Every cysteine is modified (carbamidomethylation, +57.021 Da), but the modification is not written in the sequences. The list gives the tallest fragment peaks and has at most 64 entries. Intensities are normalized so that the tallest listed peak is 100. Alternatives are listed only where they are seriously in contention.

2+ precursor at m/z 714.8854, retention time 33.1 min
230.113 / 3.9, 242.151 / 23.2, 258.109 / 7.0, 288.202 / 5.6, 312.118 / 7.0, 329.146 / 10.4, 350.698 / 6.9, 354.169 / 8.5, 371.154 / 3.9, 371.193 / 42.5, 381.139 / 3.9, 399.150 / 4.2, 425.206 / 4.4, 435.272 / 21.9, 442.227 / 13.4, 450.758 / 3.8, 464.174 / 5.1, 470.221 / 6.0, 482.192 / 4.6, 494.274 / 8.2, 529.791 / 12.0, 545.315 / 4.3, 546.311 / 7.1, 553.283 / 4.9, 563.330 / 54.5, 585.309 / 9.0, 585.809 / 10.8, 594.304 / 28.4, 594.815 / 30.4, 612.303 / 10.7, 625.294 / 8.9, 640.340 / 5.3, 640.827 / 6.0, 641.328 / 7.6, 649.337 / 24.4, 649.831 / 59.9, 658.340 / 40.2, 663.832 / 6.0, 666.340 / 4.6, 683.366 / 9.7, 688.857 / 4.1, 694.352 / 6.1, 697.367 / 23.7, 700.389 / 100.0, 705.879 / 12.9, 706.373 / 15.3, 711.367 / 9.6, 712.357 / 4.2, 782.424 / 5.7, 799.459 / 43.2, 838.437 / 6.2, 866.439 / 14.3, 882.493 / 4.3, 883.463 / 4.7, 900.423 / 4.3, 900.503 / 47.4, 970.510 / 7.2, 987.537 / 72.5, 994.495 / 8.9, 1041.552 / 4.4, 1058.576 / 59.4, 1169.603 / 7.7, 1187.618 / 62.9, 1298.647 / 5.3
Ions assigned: 700.389 y5, 987.537 y8, 1187.618 y10, 649.831 y11-17^2, 1058.576 y9, 563.330 y4, 900.503 y7, 799.459 y6, 371.193 b3, 658.340 y11^2, 594.304 y10^2, 649.337 y11-18^2, 242.151 b2, 435.272 y3, 706.373 precursor-17^2, 866.439 b8, 442.227 b4, 705.879 precursor-18^2, 529.791 y9^2, 585.809 y10-18^2 M+1, 612.303 b6-18, 329.146 internal QEA, 683.366 y5-17, 711.367 b7-18, 585.309 y10-18^2, 994.495 b9, 354.169 b3-17, 494.274 y8^2, 1169.603 y10-18, 970.510 y8-17, 546.311 y4-17, 258.109 internal QE, 838.437 a8, 782.424 y6-17, 288.202 y2, 1298.647 y11-17, 425.206 b4-17, 1041.552 y9-17, 545.315 y4-18, 882.493 y7-18, 712.357 b7-17, 230.113 internal QE-28, 450.758 y7^2
Assignment: LQEASTVHQFIR
P(correct): 0.99
Molecular formula: C63H101N19O19; Calculated mass: 1427.7521 Da; Precursor mass error: +2.9 ppm; Backbone bonds with an ion: 10 of 11; Order not fixed by the main ion series: I11-R12

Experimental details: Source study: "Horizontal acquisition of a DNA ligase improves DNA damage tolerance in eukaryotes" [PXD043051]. organism=Adineta vaga. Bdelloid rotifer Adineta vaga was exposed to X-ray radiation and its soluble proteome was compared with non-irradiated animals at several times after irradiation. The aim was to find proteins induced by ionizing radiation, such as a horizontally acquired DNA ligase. The sample: material: whole animal soluble protein extract. Proteolysis: trypsin. The mass spectrometer used for acquisition was timsTOF Pro.